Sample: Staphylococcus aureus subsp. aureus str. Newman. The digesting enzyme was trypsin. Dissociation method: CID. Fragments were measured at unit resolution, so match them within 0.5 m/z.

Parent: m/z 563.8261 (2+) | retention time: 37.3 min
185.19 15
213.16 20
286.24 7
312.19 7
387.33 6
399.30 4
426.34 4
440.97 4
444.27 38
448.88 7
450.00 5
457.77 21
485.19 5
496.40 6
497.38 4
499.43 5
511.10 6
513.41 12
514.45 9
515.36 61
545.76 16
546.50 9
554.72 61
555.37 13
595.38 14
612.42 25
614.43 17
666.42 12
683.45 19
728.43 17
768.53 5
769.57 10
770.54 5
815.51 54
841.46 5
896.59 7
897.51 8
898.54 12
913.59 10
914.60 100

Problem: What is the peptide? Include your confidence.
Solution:
1. VIVSNVAGTTR(+10) (very strong)

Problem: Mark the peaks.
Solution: 914.60 = y9; 515.36 = y5; 554.72 = precursor-H2O 2+; 815.51 = y8; 444.27 = y4; 612.42 = b6; 457.77 = y9 2+; 213.16 = b2; 683.45 = b7; 728.43 = y7; 614.43 = y6; 185.19 = y1 or a2; 595.38 = b6-NH3; 513.41 = b5; 666.42 = b7-NH3; 897.51 = y9-NH3; 448.88 = y9-H2O 2+; 896.59 = y9-H2O; 286.24 = y2; 312.19 = b3; 496.40 = b5-NH3; 387.33 = y3; 841.46 = b9; 426.34 = y4-H2O; 399.30 = b4

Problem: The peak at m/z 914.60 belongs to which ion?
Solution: m/z 914.60 represents y9, namely the last 9 residues (VSNVAGTTR), charge 1+.

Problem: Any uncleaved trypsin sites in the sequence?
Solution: There are none.

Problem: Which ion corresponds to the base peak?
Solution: m/z 914.60: y9, the last 9 residues (VSNVAGTTR), charge 1+.